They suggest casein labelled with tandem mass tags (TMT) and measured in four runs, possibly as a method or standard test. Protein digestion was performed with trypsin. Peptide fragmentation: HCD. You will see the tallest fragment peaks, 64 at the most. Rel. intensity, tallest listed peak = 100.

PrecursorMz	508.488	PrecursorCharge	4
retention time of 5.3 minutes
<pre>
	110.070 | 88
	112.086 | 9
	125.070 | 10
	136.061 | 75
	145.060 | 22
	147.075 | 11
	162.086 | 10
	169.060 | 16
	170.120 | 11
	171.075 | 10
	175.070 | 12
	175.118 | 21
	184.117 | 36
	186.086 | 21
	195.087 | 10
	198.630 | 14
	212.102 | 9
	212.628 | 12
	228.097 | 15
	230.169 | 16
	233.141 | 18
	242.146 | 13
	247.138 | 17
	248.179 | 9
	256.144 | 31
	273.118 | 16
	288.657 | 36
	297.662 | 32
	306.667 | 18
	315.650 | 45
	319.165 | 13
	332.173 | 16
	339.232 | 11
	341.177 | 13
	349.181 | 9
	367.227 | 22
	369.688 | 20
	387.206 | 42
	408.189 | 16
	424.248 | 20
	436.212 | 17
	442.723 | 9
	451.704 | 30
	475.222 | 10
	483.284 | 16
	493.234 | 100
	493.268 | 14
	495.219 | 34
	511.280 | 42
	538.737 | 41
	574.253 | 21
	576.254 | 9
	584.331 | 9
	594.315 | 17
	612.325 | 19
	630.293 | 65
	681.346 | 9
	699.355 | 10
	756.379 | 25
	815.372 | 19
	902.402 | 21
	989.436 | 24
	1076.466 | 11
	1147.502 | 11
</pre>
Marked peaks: 493.234: y_5, 110.070: imm. H, 630.293: y_6, 315.650: y_6^2+, 511.280: b_3, 538.737: y_11^2+, 184.117: b_1^2+, 495.219: y_10^2+, 297.662: b_4-H2O^2+, 256.144: b_3^2+, 451.704: y_9^2+, 756.379: b_6, 989.436: y_10, 145.060: internal GS, 367.227: b_1, 574.253: y_12^2+, 902.402: y_9, 175.118: y_1, 186.086: internal GQ, 424.248: b_2, 369.688: b_6-H2O^2+, 612.325: b_4, 815.372: y_8, 306.667: b_4^2+, 436.212: y_4, 247.138: b_3-H2O^2+, 594.315: b_4-H2O, 230.169: tag ion, 408.189: y_8^2+, 483.284: a_3, 273.118: internal SGQ, 493.268: b_3-H2O, 341.177: b_5-H2O^2+, 175.070: internal SS, 212.628: b_2^2+, 1076.466: y_11, 339.232: a_1, 147.075: internal SS-CO, 1147.502: y_12, 699.355: b_5, 475.222: y_5-H2O, 195.087: internal HG, 349.181: y_3, 584.331: a_4, 442.723: b_7^2+, 112.086: imm. R-NH3, 681.346: b_5-H2O
Suggested sequence: (tmt)-HGSTSGQASSSGQHGSSSR
Conf.: 0.99
Chemical formula: C75[13C]4H128N29[15N]O33 | Backbone bonds with an ion: 16 of 18 | Observed mass: 2029.923 Da | Termini: one end was not made by the enzyme